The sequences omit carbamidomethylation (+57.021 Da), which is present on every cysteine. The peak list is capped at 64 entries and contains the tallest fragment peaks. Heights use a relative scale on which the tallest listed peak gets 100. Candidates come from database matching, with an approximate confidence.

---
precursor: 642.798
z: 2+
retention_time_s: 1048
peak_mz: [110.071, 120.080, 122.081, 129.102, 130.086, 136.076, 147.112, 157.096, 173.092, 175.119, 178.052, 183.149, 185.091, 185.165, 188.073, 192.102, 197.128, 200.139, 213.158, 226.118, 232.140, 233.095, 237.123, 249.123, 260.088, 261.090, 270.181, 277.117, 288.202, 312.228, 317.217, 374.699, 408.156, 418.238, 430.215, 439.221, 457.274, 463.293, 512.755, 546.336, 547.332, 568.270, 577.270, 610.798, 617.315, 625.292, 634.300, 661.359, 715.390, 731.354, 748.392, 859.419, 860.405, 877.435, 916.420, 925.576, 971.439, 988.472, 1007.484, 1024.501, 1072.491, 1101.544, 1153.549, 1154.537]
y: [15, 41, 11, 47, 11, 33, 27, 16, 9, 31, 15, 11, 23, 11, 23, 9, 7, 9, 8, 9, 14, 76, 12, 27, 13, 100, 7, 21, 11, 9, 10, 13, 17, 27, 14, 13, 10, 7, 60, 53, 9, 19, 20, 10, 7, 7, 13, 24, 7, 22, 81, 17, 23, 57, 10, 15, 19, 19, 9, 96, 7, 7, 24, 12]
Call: MEFESDKSVGR
Confidence in the match: very high
Theoretical neutral mass: 1283.5816 Da; Share of listed intensity explained: 67%; Bond coverage: 9 of 10; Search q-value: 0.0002; Neutral mass: 1283.581 Da; Stretches of unproven order: S8-V9
What each peak is: 120.080 -> imm F, 129.102 -> internal-VG-CO, 157.096 -> internal-VG, 175.119 -> y(1), 232.140 -> y(2), 233.095 -> a(2), 249.123 -> internal-EF-CO, 261.090 -> b(2), 277.117 -> internal-EF, 374.699 -> y(7)(2+), 408.156 -> b(3), 418.238 -> y(4), 430.215 -> y(8)-H2O(2+), 439.221 -> y(8)(2+), 512.755 -> y(9)(2+), 546.336 -> y(5), 568.270 -> y(10)-H2O(2+), 577.270 -> y(10)(2+), 661.359 -> y(6), 748.392 -> y(7), 859.419 -> y(8)-H2O, 860.405 -> y(8)-NH3, 877.435 -> y(8), 1007.484 -> y(9)-NH3, 1024.501 -> y(9), 1153.549 -> y(10)

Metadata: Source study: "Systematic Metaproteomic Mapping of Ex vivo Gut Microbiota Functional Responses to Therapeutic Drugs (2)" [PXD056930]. Experimental condition: organism: human gut metagenome; material: feces (ex vivo cultured gut microbiota). Digestion was done with trypsin. Instrument and fragmentation method: Orbitrap Exploris 480, HCD.